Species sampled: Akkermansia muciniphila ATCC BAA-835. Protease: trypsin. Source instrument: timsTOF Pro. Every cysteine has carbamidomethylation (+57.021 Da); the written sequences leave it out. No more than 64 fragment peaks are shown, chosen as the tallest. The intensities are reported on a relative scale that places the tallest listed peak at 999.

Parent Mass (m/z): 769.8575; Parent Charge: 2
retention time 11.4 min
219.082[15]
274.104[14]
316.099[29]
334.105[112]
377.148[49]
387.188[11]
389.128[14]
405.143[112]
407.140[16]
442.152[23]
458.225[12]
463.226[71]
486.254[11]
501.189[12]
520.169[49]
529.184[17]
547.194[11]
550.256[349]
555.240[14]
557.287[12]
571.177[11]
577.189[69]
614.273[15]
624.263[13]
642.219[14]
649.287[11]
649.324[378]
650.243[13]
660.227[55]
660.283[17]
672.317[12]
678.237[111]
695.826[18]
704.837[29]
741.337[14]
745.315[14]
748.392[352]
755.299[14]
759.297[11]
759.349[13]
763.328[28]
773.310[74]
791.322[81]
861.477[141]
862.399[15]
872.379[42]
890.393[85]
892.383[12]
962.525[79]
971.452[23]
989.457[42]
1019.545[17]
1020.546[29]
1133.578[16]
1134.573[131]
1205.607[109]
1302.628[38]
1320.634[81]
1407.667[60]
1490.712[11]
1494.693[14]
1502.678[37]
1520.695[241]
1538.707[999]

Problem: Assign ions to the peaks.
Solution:
1538.707	precursor
649.324	y6
748.392	y7
550.256	y5
861.477	y8
1134.573	y11
405.143	b4
334.105	b3
678.237	b7
1205.607	y12
890.393	b9
791.322	b8
1320.634	y13
962.525	y9
773.310	b8-H2O
463.226	y4
577.189	b6
1407.667	y14
660.227	b7-H2O
377.148	a4
520.169	b5
872.379	b9-H2O
989.457	b10
1302.628	y13-H2O
316.099	b3-H2O
763.328	a8
971.452	b10-H2O
695.826	y14-NH3++
1019.545	y10
219.082	b2
862.399	a9
389.128	int(SDAN[Deamidated])
274.104	int(SDA)
650.243	a7
387.188	int(N[Deamidated]GTI)

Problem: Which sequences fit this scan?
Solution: MSDAN[Deamidated]GTIVVSSNSR [99%]

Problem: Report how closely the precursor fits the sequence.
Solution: -2.5 ppm, based on a calculated m/z of 769.8594.

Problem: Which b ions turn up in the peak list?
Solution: b2, b3, b4, b5, b6, b7, b8, b9 and b10.

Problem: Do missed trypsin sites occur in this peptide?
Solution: Missed sites: 0.

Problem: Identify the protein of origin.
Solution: PDZ/DHR/GLGF domain protein (Amuc_1844, B2UN50), residues 259 to 273.